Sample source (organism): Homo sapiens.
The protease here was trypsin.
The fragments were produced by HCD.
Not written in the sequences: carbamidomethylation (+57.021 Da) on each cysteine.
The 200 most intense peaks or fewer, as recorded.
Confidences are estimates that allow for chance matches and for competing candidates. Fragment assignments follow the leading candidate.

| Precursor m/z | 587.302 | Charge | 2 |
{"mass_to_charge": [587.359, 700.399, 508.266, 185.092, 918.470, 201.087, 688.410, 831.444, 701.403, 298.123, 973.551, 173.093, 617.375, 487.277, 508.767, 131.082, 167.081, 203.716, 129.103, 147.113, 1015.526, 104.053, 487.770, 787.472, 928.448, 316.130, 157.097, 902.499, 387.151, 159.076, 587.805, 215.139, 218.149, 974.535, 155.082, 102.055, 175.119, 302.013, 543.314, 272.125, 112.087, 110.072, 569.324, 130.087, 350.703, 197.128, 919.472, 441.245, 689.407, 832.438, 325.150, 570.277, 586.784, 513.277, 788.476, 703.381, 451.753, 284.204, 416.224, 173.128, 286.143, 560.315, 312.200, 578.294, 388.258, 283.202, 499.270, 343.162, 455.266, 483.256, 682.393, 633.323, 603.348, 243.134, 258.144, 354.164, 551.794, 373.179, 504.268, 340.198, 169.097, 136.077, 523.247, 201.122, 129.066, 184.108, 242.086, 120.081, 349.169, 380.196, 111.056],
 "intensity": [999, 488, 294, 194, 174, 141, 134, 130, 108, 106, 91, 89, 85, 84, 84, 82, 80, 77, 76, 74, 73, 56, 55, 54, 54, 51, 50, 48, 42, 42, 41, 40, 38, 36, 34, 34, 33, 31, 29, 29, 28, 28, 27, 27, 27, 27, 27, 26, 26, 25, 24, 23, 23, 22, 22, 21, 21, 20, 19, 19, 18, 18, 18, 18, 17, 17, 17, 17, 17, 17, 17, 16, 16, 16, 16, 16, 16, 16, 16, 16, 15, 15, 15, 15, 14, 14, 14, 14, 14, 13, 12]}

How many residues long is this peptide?
12 amino acid residues.

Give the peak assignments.
147.113 y(1), 218.149 y(2), 388.258 y(4), 603.348 y(6), 700.399 y(7), 350.703 y(7)^2+, 831.444 y(8), 416.224 y(8)^2+, 918.470 y(9), 1015.526 y(10), 508.266 y(10)^2+, 159.076 b(2), 343.162 b(4), 129.103 y(1)-18, 130.087 y(1)-17, 201.122 y(2)-17, 682.393 y(7)-18, 325.150 b(4)-18, 131.082 a(2), 578.294 parent-18^2+, 157.097 internal-PS-28, 167.081 internal-PS-18, 169.097 internal-AP, 185.092 internal-PS, 483.256 internal-PSQGL, 104.053 Imm-M, 508.767 y(10)^2+ isotope, 701.403 y(7) isotope, 919.472 y(9) isotope

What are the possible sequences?
SAPSMPSQGLAK
Estimated probability: 0.99

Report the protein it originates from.
Myopalladin (MYPN, Q86TC9), residues 851 to 862.

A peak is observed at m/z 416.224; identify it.
The annotation at m/z 416.224 is y(8)^2+, which stands for the last 8 residues (MPSQGLAK), charge 2+.

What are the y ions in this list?
y1, y2, y4, y6, y7, y8, y9 and y10.